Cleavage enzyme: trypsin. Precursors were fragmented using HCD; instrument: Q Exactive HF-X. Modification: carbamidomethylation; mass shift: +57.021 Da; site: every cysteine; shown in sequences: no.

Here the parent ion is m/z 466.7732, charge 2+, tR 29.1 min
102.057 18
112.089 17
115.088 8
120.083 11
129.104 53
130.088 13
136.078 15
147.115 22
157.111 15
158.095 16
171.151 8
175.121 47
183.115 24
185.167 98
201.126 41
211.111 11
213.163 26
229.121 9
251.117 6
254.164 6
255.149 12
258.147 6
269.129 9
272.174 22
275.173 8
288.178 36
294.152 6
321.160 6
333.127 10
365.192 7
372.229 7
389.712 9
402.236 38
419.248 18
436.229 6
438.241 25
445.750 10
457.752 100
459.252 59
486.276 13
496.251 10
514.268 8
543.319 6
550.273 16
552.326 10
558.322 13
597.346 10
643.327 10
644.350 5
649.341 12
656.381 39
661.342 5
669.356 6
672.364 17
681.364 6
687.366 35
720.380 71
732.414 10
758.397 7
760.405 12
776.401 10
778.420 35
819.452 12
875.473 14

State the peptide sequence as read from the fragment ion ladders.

From precursor m/z 466.7732 and charge 2+, the neutral mass comes to 931.532 Da.

From the C-terminus, the y series, with water plus one proton (19.018) as its origin:
y1 147.115: +128.097 = K
y2 275.173: +128.058 = Q
y? 649.341: +374.168 = a stretch of undetermined residues
y? 720.380: +71.039 = A
y? 819.452: +99.072 = V
Between the last y ion and the whole peptide (MH+): 113.09 = L/I

These singly charged ions give only part of the sequence: LVA<gap 374.168>QK. Read L as L or I.

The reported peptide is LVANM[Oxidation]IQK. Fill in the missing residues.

Gap 374.168 -> NM[Oxidation]I (374.162)
Calculated mass 931.516 Da; observed 931.532 Da.

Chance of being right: 99%
Peak annotations: 185.167 is a2, 720.380 is y6, 129.104 is y1-H2O, 656.381 is y6-CH4SO, 213.163 is b2, 147.115 is y1, 130.088 is y1-NH3, 649.341 is y5, 819.452 is y7, 333.127 is internal ANM[Oxidation], 275.173 is y2, 258.147 is y2-NH3
Probably co-isolated: RPELTYR, charge 2, m/z 467.77; its peaks: 175.121 is y1, 254.164 is b2, 597.346 is b5, 681.364 is y5, 760.405 is b6, 778.420 is y6